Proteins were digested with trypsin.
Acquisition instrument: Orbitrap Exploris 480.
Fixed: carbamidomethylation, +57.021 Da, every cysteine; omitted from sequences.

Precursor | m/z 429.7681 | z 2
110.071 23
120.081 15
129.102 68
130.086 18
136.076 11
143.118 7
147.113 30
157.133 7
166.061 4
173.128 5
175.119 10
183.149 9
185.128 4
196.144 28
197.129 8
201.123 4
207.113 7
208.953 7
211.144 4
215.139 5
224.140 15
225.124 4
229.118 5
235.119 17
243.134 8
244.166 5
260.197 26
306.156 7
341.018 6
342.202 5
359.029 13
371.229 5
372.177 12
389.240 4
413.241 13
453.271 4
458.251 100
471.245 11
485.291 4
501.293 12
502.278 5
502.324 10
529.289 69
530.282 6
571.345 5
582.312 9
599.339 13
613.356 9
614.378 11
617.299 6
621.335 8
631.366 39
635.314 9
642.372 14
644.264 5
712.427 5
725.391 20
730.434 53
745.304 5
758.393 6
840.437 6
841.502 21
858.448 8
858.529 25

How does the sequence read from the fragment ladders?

The precursor's neutral mass is 857.522 Da, given m/z 429.7681 and charge 2+.

y series, read from the C-terminus, starting from water plus a proton (19.018):
y1 147.113: +128.095 = K
y2 260.197: +113.084 = L/I
y3 389.240: +129.043 = E
y4 502.324: +113.084 = L/I
y5 631.366: +129.042 = E
y6 730.434: +99.068 = V
Last y ion to MH+: 128.09 = K

b ions read from the N-terminal end; the starting point is a proton (1.007):
b? 599.339: +598.332 = a gap (residues unknown)
b? 712.427: +113.088 = L/I
From the end of the b ladder to the whole peptide (MH+, less water): 128.09 = K

The matched sequence, KVELEIK, has a theoretical mass of 857.522 Da. Caveat: nothing in these steps tells L from I.

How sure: 0.99
Marked peaks: y1-H2O at 129.10, y6 at 730.43, y5 at 631.37, y1 at 147.11, y2 at 260.20, precursor at 858.53, y1-NH3 at 130.09, b5 at 599.34, internal ELE at 372.18, internal VELE at 471.25, y4 at 502.32, y5-H2O at 613.36, b5-NH3 at 582.31, b6 at 712.43, internal VEL at 342.20, y3-H2O at 371.23, a5 at 571.35, y3 at 389.24, b2-NH3 at 211.14, b4-NH3 at 453.27